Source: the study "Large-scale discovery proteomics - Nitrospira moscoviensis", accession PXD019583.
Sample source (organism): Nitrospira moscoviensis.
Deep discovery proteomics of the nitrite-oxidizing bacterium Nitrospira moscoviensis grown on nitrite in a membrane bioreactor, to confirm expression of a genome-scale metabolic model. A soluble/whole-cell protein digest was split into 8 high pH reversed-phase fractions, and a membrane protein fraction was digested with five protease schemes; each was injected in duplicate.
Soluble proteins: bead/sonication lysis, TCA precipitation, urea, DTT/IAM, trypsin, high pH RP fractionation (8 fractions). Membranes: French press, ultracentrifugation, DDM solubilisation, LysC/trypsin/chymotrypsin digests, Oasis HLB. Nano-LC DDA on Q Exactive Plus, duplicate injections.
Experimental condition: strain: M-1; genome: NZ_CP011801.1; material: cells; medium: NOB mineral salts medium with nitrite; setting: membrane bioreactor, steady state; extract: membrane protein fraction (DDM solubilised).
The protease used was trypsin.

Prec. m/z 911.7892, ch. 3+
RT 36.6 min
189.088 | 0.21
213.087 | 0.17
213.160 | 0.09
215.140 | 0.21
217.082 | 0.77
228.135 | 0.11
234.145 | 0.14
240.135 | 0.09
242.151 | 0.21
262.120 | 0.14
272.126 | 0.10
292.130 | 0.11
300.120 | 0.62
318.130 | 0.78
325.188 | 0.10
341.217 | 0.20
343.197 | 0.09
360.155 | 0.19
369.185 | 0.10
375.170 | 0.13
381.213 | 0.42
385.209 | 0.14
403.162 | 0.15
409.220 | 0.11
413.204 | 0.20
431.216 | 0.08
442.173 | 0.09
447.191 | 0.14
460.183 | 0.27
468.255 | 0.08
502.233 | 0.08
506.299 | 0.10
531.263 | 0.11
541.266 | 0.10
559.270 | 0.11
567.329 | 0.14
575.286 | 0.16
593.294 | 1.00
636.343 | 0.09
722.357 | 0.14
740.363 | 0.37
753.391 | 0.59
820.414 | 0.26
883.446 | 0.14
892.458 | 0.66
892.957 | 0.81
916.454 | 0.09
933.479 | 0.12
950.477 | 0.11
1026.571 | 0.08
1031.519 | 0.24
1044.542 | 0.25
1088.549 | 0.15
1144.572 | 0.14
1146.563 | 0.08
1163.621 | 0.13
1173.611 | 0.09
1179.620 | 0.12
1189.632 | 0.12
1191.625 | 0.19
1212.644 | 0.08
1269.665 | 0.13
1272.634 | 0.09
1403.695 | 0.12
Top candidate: TDTLQYLDPRDVVADYKFPDFSK - secure
Mods: none; Formula: C125H185N29O40; Calculated monoisotopic mass: 2732.3334 Da; Precursor error: +4.5 ppm; Bonds covered: 11 of 22
Assignments:
y5 593.29
y15 2+ M+1 892.96
b3 318.13
b2 217.08
y15 2+ 892.46
b3-H2O 300.12
y3 381.21
y6 740.36
y8 1031.52
a2 189.09
int(LQ) 242.15
int(TL) 215.14
b4-H2O 413.20
int(FPD) 360.16
int(DP) 213.09
y5-H2O 575.29
int(DVVA) 385.21
int(PRDVV) 567.33
y2 234.15
y15-H2O 2+ 883.45
int(PDFS) 447.19
y6-H2O 722.36
int(QY) 292.13
b5 559.27
b5-H2O 541.27
int(TLQ-H2O) 325.19
int(TLQ) 343.20
int(PRDV) 468.26
y9 1146.56
b4 431.22